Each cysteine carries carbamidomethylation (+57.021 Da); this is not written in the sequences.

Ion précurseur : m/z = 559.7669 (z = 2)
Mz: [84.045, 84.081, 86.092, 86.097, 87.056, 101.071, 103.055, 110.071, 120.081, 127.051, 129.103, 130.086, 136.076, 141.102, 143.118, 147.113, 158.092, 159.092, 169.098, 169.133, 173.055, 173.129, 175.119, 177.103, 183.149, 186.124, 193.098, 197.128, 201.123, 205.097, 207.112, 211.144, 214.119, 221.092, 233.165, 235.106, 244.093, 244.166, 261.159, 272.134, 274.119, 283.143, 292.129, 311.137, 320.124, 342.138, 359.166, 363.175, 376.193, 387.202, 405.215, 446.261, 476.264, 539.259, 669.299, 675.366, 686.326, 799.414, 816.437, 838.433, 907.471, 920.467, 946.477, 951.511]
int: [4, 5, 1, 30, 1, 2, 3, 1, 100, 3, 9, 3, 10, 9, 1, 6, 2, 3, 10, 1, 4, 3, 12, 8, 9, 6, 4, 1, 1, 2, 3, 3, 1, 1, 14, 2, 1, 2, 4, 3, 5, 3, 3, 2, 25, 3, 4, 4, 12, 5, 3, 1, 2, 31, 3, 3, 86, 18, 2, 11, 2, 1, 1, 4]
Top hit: GDFIFYSNR (prob. 99%)
Modifications: none
Mass error: -0.0 ppm
Cleavages seen: 6 of 8
Observed mass: 1117.519 Da
Residues whose order the peaks leave open: G1-D2, S7-N8
Marked peaks:
| m/z | ion |
|---|---|
| 175.119 | y1 |
| 376.193 | y3 |
| 539.259 | y4 |
| 686.326 | y5 |
| 799.414 | y6 |
| 946.477 | y7 |
| 173.055 | b2 |
| 320.124 | b3 |
| 158.092 | y1-NH3 |
| 272.134 | y2-NH3 |
| 359.166 | y3-NH3 |
| 669.299 | y5-NH3 |
| 292.129 | a3 |
| 233.165 | internal FI-CO |
| 261.159 | internal FI |
| 283.143 | internal FY-CO |
| 311.137 | internal FY |
| 86.097 | Imm-L/I |
| 87.056 | Imm-N |
| 120.081 | Imm-F |
| 136.076 | Imm-Y |

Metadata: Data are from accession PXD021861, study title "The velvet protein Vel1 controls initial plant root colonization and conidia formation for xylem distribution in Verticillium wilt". Taxonomy: Verticillium dahliae JR2. Proteolysis: trypsin. Acquired on Q Exactive HF. Processing: isotope clusters collapsed and converted to charge 1; other peaks left as measured.